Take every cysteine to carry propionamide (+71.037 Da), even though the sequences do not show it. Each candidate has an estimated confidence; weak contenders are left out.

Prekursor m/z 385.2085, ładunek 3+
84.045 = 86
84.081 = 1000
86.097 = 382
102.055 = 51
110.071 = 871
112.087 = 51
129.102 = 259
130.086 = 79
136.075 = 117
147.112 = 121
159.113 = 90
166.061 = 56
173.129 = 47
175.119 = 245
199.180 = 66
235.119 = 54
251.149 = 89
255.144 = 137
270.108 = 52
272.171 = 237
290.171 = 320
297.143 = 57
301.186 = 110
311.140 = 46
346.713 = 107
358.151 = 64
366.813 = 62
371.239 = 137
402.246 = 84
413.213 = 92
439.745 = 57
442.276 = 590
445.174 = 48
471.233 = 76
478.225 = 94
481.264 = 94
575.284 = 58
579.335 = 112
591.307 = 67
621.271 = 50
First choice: KM(+15.99)ADLHAVPR, 0.99
Formula: C49H84N16O14S | Error: -3.2 ppm | Protein: Dihydropyrimidinase-related protein 3 (DPYSL3, Q14195) | Species: Homo sapiens | Precursor neutral mass: 1152.604 Da
Peak labels: y1 at 175.119, y2 at 272.171, y3 at 371.239, y4 at 442.276, y5 at 579.335, y5^2 at 290.171, y6^2 at 346.713, y8^2 at 439.745, b5 at 575.284, y2-NH3 at 255.144, b4-NH3 at 445.174, internal-LH at 251.149, imm K-NH3 at 84.081, imm L/I at 86.097, imm H at 110.071, imm R-NH3 at 112.087

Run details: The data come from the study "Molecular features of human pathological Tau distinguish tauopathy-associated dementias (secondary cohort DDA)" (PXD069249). Sample source (organism): Homo sapiens. Sample conditions: material: brain tissue, Brodmann area 39; extract: sarkosyl-insoluble fraction; clinical group: corticobasal degeneration. Digestion enzyme: trypsin. The fragmentation method was HCD, and the measurements were made on Q Exactive HF.